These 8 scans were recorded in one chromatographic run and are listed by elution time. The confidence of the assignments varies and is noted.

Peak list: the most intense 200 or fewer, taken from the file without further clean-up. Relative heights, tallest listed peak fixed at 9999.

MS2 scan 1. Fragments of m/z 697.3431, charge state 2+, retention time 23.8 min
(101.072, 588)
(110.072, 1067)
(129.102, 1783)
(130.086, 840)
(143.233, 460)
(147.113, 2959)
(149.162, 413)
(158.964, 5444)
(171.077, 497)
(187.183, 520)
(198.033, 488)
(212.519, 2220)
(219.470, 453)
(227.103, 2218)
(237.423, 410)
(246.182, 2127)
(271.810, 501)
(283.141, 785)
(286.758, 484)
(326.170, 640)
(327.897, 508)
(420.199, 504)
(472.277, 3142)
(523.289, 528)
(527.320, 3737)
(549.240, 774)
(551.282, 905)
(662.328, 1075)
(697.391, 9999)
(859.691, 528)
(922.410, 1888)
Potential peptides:
1. PGQHELMEPEVK | 0.99
Molecular formula: C60H96N16O20S; Matched intensity: 37%; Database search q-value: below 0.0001
Peaks accounted for:
ion	m/z
immonium Q	101.072
immonium H	110.072
y1-H2O+	129.102
y1-NH3+	130.086
y1+	147.113
y2+	246.182
b3+	283.141
internal-PEV	326.170
b4+	420.199
y4+	472.277
b5+	549.240
b6+	662.328
b8+	922.410

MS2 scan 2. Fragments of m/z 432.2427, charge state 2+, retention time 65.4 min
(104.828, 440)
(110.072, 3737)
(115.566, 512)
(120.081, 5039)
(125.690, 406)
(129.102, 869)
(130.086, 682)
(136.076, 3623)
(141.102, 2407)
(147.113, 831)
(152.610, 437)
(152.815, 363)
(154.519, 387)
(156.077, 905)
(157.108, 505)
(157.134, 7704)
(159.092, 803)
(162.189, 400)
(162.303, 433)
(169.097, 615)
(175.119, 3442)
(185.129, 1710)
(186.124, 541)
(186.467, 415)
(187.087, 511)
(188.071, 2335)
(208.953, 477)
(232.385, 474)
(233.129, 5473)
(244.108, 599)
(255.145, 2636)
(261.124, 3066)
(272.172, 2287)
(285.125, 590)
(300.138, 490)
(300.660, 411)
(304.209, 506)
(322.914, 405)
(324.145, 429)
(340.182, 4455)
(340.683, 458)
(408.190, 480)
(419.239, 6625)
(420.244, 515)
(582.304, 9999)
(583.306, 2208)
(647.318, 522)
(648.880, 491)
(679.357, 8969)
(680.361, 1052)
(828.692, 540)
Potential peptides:
1. ALPYFPR | 0.99
Molecular formula: C43H62N10O9; Matched intensity: 75%; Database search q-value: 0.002; Cleavage: one end was not made by the enzyme
Peaks accounted for:
ion	m/z
immonium F	120.081
immonium Y	136.076
y1-H2O+	157.108
a2+	157.134
y1+	175.119
b2+	185.129
internal-PY-CO	233.129
y2-NH3+	255.145
internal-PY	261.124
y2+	272.172
y5++	340.182
y5++ iso1	340.683
internal-PYF	408.190
y3+	419.239
y3+ iso1	420.244
y4+	582.304
y4+ iso1	583.306
y5+	679.357
y5+ iso1	680.361

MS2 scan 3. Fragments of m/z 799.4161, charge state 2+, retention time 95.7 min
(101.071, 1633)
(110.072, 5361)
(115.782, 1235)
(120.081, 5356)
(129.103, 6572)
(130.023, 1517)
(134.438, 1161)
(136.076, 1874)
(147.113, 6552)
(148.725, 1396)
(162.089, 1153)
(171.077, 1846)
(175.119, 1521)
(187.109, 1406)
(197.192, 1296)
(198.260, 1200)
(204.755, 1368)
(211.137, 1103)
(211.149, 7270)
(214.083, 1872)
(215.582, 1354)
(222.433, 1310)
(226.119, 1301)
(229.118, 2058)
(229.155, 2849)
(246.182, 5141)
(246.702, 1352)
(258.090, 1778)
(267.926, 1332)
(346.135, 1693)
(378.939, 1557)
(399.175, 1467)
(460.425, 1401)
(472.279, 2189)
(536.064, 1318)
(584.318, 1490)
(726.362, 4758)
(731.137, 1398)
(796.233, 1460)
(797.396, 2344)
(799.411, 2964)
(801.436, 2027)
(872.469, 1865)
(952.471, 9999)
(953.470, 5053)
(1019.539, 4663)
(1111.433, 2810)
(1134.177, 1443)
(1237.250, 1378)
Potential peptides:
1. LDVNHFAPDELTVK | 0.85
Molecular formula: C72H112N18O23; Matched intensity: 43%; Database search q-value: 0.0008; Cleavage: one end was not made by the enzyme
Peaks accounted for:
ion	m/z
immonium H	110.072
immonium F	120.081
y1-H2O+	129.103
y1+	147.113
b2+	229.118
y2-NH3+	229.155
y2+	246.182
internal-NHF	399.175
b6+	726.362
b7+	797.396
precursor++	799.411
y7+	801.436
y8+	872.469
y9+	1019.539

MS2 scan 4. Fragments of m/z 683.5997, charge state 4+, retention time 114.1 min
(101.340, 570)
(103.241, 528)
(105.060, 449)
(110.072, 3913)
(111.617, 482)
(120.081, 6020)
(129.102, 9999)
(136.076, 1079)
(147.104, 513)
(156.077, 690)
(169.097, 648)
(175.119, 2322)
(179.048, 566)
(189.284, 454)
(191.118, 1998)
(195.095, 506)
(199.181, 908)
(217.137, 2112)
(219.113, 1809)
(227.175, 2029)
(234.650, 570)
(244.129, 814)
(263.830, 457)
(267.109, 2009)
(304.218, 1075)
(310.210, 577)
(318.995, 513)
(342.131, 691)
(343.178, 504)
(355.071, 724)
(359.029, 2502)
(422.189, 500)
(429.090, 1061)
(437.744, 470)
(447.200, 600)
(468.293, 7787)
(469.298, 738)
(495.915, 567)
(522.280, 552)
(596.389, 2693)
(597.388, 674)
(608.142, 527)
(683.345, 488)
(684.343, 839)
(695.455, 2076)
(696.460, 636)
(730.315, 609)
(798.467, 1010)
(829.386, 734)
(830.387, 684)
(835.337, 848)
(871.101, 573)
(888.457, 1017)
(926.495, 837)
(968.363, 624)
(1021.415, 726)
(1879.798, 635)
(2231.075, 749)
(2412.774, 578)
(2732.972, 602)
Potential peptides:
1. HENFTTVKPEDAYEDFIVKPPVR | 0.90
Molecular formula: C125H187N31O38; Matched intensity: 42%; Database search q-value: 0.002; Cleavage: one end was not made by the enzyme
Peaks accounted for:
ion	m/z
immonium H	110.072
immonium F	120.081
immonium Y	136.076
y1+	175.119
y4++	234.650
b2+	267.109
internal-PED	342.131
y4+	468.293
y4+ iso1	469.298
y5+	596.389
y5+ iso1	597.388
y6+	695.455
y6+ iso1	696.460
b6+	730.315
b7+	829.386
b7+ iso1	830.387

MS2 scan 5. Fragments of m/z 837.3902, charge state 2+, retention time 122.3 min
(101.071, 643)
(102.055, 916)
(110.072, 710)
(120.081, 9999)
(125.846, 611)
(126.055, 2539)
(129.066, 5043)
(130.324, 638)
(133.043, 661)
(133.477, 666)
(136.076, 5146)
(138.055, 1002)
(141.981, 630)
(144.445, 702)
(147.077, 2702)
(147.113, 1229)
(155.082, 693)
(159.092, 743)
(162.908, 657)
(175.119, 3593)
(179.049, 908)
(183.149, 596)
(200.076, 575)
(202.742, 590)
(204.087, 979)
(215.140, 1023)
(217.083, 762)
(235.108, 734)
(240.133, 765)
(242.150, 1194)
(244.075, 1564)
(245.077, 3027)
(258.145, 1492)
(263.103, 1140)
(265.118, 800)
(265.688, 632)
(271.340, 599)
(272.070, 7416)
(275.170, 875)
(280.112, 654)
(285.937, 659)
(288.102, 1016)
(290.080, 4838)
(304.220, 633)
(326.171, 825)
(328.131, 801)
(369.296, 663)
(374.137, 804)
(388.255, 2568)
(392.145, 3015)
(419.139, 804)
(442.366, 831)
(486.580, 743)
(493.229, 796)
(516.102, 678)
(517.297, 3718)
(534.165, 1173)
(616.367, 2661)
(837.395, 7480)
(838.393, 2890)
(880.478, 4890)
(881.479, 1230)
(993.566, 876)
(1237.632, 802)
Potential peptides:
1. EC[Carbamidomethyl]FDEITYVELQK | 0.99
Molecular formula: C74H112N16O26S; Matched intensity: 65%; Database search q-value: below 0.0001; Cleavage: one end was not made by the enzyme
Peaks accounted for:
ion	m/z
immonium Q	101.071
a1+	102.055
immonium F	120.081
immonium C(cam)	133.043
immonium Y	136.076
y1+	147.113
internal-IT	215.140
internal-DE-CO	217.083
internal-FD-CO	235.108
internal-LQ	242.150
internal-DE	245.077
y2-NH3+	258.145
internal-FD	263.103
internal-TY	265.118
b2-H2O+	272.070
y2+	275.170
b2+	290.080
internal-FDE-H2O	374.137
y3+	388.255
internal-FDE	392.145
b3-H2O+	419.139
internal-TYVE	493.229
y4+	517.297
b4-H2O+	534.165
y5+	616.367
precursor++	837.395
y7+	880.478
y7+ iso1	881.479
y8+	993.566
y10+	1237.632

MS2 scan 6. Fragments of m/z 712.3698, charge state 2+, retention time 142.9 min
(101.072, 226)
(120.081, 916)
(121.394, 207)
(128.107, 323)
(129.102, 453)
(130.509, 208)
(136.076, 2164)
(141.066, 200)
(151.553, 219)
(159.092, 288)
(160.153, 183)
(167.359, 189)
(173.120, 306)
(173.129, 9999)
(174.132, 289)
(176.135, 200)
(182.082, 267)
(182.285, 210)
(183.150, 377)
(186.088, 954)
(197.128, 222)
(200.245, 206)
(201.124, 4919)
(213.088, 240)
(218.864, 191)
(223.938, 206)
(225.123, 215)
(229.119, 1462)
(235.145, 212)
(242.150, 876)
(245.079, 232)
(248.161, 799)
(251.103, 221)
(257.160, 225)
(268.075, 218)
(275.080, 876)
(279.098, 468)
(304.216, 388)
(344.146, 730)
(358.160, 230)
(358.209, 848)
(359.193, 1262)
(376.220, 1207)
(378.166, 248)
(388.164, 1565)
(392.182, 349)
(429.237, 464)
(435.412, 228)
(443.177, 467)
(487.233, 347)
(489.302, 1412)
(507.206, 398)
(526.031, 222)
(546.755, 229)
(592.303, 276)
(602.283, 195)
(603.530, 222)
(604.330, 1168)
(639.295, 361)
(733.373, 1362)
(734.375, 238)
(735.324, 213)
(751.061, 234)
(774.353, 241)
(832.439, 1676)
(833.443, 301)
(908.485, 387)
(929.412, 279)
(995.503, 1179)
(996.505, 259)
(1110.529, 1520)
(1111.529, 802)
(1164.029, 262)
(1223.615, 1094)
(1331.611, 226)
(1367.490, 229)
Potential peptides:
1. SIIDYVEDIQTK | 0.99
Molecular formula: C63H102N14O23; Matched intensity: 73%; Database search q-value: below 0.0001; Cleavage: one end was not made by the enzyme
Peaks accounted for:
ion	m/z
immonium Q	101.072
y1-H2O+	129.102
immonium Y	136.076
a2+	173.129
a2+ iso1	174.132
b2+	201.124
internal-ID	229.119
internal-IQ	242.150
internal-ED	245.079
y2+	248.161
internal-DY-CO	251.103
internal-DY	279.098
internal-VED	344.146
internal-EDI	358.160
y3-H2O+	358.209
y3-NH3+	359.193
y3+	376.220
internal-DYV	378.166
internal-IDY	392.182
b4+	429.237
y4+	489.302
internal-DYVE	507.206
b5+	592.303
y5+	604.330
y6+	733.373
y6+ iso1	734.375
y7+	832.439
y7+ iso1	833.443
y8+	995.503
y8+ iso1	996.505
y9+	1110.529
y9+ iso1	1111.529
y10+	1223.615

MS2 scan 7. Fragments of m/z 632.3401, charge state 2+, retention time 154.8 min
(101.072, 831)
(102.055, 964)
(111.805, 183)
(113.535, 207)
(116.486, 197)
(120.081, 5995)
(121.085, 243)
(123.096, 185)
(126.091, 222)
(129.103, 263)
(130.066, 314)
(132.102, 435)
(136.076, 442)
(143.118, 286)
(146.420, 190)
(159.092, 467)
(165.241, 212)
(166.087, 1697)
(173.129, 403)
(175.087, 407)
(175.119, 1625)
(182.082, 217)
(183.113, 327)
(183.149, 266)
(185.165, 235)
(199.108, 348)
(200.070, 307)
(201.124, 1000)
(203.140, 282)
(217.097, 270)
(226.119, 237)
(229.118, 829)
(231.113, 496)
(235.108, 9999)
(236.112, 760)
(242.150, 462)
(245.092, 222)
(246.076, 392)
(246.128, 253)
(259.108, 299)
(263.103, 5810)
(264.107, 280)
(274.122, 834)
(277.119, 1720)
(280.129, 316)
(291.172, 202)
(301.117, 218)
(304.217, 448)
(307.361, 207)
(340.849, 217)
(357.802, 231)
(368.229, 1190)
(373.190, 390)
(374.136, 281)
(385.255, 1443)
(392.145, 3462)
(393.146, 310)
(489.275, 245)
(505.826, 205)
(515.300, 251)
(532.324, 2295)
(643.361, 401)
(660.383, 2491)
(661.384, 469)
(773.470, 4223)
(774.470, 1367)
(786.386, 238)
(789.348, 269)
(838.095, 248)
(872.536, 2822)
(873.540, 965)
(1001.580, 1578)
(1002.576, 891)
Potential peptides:
1. DFEVIQFPLR | 0.99
Molecular formula: C60H90N14O16; Matched intensity: 80%; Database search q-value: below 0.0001; Cleavage: one end was not made by the enzyme
Peaks accounted for:
ion	m/z
immonium Q	101.072
immonium E	102.055
immonium F	120.081
immonium F iso1	121.085
y1+	175.119
internal-EV-CO	201.124
internal-EV	229.118
a2+	235.108
a2+ iso1	236.112
internal-IQ	242.150
b2-H2O+	245.092
internal-FE-H2O	259.108
b2+	263.103
b2+ iso1	264.107
internal-FE	277.119
y3-NH3+	368.229
b3-H2O+	374.136
y3+	385.255
b3+	392.145
b3+ iso1	393.146
y4-NH3+	515.300
y4+	532.324
y5-NH3+	643.361
y5+	660.383
y5+ iso1	661.384
y6+	773.470
y6+ iso1	774.470
y7+	872.536
y7+ iso1	873.540
y8+	1001.580
y8+ iso1	1002.576

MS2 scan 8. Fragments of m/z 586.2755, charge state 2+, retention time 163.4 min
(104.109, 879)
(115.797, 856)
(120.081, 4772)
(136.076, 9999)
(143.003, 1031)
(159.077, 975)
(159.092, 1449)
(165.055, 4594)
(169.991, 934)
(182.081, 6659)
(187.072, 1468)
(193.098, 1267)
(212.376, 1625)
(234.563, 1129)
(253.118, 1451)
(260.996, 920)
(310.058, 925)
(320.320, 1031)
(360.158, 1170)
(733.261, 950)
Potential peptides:
1. DAVNWLGYAY | 0.70
Peaks accounted for:
ion	m/z
immonium Y	136.076
a2+	159.077
immonium W	159.092
y1+	182.081
b2+	187.072
y2+	253.118

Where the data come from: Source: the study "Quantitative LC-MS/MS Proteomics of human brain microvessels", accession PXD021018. The sample under study is from Homo sapiens. Experimental condition: material: brain microvessels; extract: tryptic peptides (FASP). Proteins were digested with trypsin. The spectra come from Q Exactive HF, and fragmentation was by HCD.